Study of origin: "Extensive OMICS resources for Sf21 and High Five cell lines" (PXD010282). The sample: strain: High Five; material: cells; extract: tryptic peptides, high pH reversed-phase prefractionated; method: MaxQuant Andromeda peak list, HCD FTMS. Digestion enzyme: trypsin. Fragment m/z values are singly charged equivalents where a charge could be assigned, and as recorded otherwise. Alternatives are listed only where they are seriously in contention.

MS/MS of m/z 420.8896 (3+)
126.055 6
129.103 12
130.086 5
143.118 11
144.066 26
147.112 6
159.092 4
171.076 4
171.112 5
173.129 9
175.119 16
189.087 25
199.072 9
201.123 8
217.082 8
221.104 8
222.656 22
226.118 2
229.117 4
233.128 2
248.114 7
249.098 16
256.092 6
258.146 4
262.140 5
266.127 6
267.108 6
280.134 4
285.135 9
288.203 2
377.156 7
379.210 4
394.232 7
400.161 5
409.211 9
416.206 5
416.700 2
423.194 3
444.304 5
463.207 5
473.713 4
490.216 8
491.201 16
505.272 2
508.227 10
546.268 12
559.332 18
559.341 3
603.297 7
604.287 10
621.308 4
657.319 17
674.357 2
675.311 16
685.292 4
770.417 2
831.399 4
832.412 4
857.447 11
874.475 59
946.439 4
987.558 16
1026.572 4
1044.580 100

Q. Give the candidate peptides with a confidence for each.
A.
- DTGLSLDDLRR, probability 0.99

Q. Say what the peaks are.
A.
m/z 143.12: int(GL-CO)
m/z 171.11: int(GL)
m/z 173.13: int(LS-CO)
m/z 175.12: y1
m/z 189.09: a2
m/z 199.07: b2-H2O
m/z 201.12: int(LS)
m/z 217.08: b2
m/z 222.66: y3++
m/z 229.12: int(LD)
m/z 256.09: b3-H2O
m/z 258.15: int(GLS)
m/z 444.30: y3
m/z 559.33: y4
m/z 674.36: y5
m/z 770.42: y6-NH3
m/z 857.45: y7-NH3
m/z 874.48: y7
m/z 987.56: y8
m/z 1026.57: y9-H2O
m/z 1044.58: y9

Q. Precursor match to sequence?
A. The calculated m/z is 420.8896, so the error is 0.0 ppm.

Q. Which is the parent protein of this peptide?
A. Septin-7 isoform X1 (LOC113496464, A0A7E5VT68, Trichoplusia ni), residues 657 to 667.

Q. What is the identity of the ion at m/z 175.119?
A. At m/z 175.119: y1, corresponding to the last residue (R), charge 1+.

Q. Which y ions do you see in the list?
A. y1, y3, y4, y5, y7, y8 and y9.